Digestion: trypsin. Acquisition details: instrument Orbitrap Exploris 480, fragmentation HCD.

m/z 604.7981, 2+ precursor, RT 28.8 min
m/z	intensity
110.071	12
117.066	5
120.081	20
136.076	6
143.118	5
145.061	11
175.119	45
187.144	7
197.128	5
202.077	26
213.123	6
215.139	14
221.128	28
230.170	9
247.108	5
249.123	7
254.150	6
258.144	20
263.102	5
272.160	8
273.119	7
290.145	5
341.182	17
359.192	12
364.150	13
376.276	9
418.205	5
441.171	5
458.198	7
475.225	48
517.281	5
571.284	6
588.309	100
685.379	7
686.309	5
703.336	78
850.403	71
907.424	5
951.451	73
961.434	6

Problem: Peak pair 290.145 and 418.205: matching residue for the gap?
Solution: The difference is 128.060, which corresponds to glutamine (Q), residue mass 128.059.

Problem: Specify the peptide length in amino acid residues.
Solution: Its length is 11 residues.

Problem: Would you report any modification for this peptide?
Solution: No.

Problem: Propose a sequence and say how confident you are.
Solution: SGLTFDLGQDR - very high

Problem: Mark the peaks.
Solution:
mz,ion
175.119,y1
290.145,y2
418.205,y3
475.225,y4
588.309,y5
703.336,y6
850.403,y7
951.451,y8
145.061,b2
258.144,b3
359.192,b4
273.119,y2-NH3
458.198,y4-NH3
571.284,y5-NH3
686.309,y6-NH3
341.182,b4-H2O
117.066,a2
187.144,int. LT-CO
197.128,int. LT-H2O
215.139,int. LT
221.128,int. TF-CO
249.123,int. TF
254.150,int. GLT-H2O
263.102,int. FD
272.160,int. GLT
364.150,int. TFD
120.081,imm(F)

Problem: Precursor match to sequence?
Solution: Calculation gives m/z 604.7989, hence an error of -1.4 ppm.

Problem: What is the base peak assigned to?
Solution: m/z 588.309 is y5: the last 5 residues (LGQDR), charge 1+.